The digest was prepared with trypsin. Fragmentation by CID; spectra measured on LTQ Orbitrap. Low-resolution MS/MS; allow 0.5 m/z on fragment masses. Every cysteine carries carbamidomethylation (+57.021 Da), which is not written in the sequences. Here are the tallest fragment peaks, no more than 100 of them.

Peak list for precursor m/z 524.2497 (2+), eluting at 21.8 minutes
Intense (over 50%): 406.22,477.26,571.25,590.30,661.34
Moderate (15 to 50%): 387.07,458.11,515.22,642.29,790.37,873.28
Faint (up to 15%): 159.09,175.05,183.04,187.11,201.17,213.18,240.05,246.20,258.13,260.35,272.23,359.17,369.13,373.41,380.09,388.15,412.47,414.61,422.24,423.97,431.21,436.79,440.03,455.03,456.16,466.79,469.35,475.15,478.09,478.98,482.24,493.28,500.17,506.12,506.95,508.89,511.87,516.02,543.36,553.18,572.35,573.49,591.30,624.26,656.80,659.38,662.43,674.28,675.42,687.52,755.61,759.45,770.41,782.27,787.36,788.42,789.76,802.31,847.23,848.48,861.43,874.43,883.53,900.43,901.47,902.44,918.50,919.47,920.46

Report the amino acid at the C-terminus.
That is arginine (R).

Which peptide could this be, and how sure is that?
DAAEALACAR [0.99]

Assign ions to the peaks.
175.05	y1
187.11	b2
246.20	y2
258.13	b3
369.13	b4-H2O
387.07	b4
406.22	y3
431.21	y8^2+
458.11	b5
466.79	y9^2+
477.26	y4
478.09	y4 isotope
515.22	precursor-H2O^2+
543.36	a6
553.18	b6-H2O
571.25	b6
572.35	b6 isotope
590.30	y5
591.30	y5 isotope
624.26	b7-H2O
642.29	b7
661.34	y6
662.43	y6 isotope
790.37	y7
802.31	b8
861.43	y8
873.28	b9
874.43	b9 isotope